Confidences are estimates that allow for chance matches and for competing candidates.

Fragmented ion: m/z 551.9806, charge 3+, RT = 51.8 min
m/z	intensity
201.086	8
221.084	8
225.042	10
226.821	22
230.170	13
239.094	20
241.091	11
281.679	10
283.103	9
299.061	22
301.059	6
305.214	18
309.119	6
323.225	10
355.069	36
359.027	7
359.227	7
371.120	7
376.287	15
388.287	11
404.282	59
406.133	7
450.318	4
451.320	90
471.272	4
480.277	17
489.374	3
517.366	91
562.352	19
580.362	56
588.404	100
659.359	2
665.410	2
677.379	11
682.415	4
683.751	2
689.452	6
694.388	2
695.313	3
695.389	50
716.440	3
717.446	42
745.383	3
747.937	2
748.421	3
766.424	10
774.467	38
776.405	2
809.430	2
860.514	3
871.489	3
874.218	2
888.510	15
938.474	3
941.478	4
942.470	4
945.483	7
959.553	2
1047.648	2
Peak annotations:
451.320	y1 +K[+304.2071]
580.362	y2 +E
695.389	y3 +D
766.424	y4 +A
404.282	b1 +[+304.2071]-V
517.366	b2 +L
588.404	b3 +A
717.446	b4 +E
774.467	b5 +G
888.510	b6 +N
959.553	b7 +A
562.352	y2-H2O
281.679	y2-H2O^2+
677.379	y3-H2O
748.421	y4-H2O
871.489	b6-NH3
376.287	a1
489.374	a2
689.452	a4
860.514	a6
201.086	AE internal
305.214	tag ion
Leading candidate: [+304.2071]-VLAEGNADEK[+304.2071]
Reliability: confident
Formula: C59[13C]14H122N14[15N]4O24; Monoisotopic mass: 1652.9230 Da; Intensity explained: 70%; Bonds covered: 9 of 9; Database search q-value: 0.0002; Neutral mass: 1652.920 Da; Residues whose order the peaks leave open: none

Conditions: The protein sample was treated with trypsin for digestion. The experiment used Orbitrap Fusion Lumos as its mass spectrometer.